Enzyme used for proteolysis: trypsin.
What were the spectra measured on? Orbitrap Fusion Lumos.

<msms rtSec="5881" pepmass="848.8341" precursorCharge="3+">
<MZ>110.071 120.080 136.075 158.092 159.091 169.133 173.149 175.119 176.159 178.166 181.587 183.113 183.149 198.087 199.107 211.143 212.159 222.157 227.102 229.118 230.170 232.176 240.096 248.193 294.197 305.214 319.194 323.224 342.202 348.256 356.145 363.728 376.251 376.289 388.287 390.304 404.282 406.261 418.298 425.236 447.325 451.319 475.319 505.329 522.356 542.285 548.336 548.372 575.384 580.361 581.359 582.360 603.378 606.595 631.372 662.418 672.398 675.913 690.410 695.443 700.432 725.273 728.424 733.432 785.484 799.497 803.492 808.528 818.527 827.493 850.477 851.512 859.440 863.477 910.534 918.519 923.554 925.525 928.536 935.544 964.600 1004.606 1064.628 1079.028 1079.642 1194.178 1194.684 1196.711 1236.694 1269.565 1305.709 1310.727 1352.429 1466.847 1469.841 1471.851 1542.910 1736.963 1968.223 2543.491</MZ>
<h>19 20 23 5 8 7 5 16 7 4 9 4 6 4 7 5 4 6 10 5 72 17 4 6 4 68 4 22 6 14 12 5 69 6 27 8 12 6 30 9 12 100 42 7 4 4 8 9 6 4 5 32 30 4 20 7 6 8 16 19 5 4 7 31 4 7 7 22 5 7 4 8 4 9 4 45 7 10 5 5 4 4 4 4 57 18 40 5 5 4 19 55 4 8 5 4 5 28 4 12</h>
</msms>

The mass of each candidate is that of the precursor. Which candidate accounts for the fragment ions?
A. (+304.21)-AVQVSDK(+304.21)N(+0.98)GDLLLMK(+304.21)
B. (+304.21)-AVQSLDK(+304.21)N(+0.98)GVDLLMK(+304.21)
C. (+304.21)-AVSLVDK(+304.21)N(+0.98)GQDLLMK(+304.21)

Answer: B, (+304.21)-AVQSLDK(+304.21)N(+0.98)GVDLLMK(+304.21). Match counts for b and y ions: 9 for A, 16 for B and 10 for C.

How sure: 99%
Labelled peaks: 229.118 = LD internal, 305.214 = intact tag, 342.202 = DLL internal, 348.256 = a1, 376.251 = b1, 447.325 = a2, 451.319 = y1, 475.319 = b2, 548.336 = DK(+304.21) internal, 575.384 = a3, 582.360 = y2, 603.378 = b3, 662.418 = a4, 672.398 = b4-H2O, 675.913 = b7(2+), 690.410 = b4, 695.443 = y3, 733.432 = b8(2+), 785.484 = b5-H2O, 803.492 = b5, 808.528 = y4, 918.519 = b6, 923.554 = y5, 925.525 = b12(2+), 1004.606 = y6-H2O, 1079.642 = y7, 1736.963 = b11